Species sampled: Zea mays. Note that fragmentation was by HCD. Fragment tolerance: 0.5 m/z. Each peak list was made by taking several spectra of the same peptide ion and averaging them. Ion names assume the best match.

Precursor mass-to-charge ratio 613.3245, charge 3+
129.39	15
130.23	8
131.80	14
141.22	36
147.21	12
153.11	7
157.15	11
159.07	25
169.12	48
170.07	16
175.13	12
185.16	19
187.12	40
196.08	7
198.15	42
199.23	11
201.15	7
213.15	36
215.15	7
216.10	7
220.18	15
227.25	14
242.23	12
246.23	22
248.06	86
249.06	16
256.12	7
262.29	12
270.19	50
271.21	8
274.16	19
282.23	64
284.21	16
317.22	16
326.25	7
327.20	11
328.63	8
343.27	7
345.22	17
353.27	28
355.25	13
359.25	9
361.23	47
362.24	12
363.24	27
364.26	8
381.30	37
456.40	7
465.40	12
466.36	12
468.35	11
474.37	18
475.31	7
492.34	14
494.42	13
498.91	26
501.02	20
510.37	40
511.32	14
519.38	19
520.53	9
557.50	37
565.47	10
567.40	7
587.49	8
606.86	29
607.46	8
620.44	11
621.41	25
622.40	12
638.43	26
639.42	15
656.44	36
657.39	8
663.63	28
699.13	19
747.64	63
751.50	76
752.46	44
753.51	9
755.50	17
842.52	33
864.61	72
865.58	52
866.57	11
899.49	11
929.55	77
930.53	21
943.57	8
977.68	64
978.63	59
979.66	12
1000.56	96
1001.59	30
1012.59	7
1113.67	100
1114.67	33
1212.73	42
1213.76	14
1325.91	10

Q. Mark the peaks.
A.
y1-H2O: 157.15
b2: 159.07
y1: 175.13
b3-H2O: 198.15
b3: 216.10
y2-H2O: 270.19
a4: 317.22
b4-H2O: 327.20
b4: 345.22
y3: 359.25
y8^2: 465.40
b11^2 or y14^3: 498.91
y9^2: 501.02
y4: 519.38
y10^2: 557.50
y11^2: 606.86
y5-H2O: 638.43
y5: 656.44
y5 M+1: 657.39
y12^2: 663.63
y13^2: 699.13
y14^2: 747.64
y6: 755.50
y7: 842.52
y8: 929.55
y8 M+1: 930.53
y9: 1000.56
y9 M+1: 1001.59
y10: 1113.67
y10 M+1: 1114.67
y11: 1212.73
y11 M+1: 1213.76
y12: 1325.91

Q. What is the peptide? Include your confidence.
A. ASGEPALVLASSVHC(+57.02)ALR
How sure: 99%

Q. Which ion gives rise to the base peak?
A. m/z: 1113.67 | Ion: y10 | Description: the last 10 residues (LASSVHCALR), charge 1+